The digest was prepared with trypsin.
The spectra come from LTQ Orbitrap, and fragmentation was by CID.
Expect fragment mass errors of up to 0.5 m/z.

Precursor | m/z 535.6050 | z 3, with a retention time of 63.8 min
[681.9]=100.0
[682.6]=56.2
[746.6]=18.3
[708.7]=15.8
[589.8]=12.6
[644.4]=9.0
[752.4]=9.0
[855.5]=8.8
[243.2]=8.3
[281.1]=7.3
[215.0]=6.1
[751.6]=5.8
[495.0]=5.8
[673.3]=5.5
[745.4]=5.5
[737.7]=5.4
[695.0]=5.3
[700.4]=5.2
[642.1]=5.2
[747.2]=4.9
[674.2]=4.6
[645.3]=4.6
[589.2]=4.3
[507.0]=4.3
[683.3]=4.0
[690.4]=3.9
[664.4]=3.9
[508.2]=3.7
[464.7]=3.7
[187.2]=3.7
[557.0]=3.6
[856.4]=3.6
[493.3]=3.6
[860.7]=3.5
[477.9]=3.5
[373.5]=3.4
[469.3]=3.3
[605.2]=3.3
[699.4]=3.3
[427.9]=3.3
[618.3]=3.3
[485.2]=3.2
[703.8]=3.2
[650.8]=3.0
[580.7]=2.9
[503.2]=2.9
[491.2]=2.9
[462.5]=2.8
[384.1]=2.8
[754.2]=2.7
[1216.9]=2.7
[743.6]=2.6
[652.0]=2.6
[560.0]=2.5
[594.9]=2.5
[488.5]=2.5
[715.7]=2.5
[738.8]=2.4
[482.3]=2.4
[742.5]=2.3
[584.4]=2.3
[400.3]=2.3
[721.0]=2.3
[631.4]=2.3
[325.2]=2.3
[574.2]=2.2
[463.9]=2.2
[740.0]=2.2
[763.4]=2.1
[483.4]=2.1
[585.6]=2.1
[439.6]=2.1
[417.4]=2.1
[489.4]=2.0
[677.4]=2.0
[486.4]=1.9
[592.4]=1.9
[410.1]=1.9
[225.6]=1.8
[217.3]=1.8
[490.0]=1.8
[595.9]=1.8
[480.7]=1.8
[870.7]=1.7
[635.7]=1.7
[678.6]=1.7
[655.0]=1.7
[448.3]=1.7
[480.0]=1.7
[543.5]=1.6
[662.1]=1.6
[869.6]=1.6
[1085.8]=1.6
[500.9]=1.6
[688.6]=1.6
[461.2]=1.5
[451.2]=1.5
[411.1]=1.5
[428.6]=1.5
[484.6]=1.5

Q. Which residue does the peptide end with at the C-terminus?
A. That is lysine (K).

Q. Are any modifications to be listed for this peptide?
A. No reportable modification.

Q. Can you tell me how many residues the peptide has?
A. 15 residues.

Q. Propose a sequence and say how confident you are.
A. LEGQMGEDGNSIKVK 0.99

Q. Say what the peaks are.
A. b2 = 243.2; y12-H2O++ = 644.4; y13++ = 681.9; y14++ = 746.6

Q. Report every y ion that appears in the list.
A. y13 and y14.